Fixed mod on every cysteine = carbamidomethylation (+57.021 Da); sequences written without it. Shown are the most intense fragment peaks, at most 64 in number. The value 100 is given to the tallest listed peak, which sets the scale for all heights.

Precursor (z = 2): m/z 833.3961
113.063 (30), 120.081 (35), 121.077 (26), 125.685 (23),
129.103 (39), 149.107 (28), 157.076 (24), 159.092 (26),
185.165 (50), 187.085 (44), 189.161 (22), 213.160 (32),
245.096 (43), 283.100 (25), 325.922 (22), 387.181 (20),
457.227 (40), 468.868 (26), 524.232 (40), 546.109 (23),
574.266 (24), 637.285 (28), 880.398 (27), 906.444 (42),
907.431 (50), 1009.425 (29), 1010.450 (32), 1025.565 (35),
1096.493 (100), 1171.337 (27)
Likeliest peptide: VLDELSENEISMMR, probability 90%
Bonds covered: 6 of 13; Stretches of unproven order: V1-L2, D3-E4, N8-I10, S11-R14
Peak identities:
m/z 524.232: y4
m/z 880.398: y7 +NEI
m/z 1009.425: y8 +E
m/z 1096.493: y9 +S
m/z 213.160: b2 +VL
m/z 457.227: b4 +DE
m/z 185.165: a2

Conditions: Sample from Physcomitrium patens. Sample details: material: protonema; treatment: low light; mixed genotypes: wild type background (plastid roGFP2 sensor line) and gr1 knockout. Digestion of the proteins employed trypsin. The mass spectrometer used was Q Exactive, with HCD as the fragmentation method.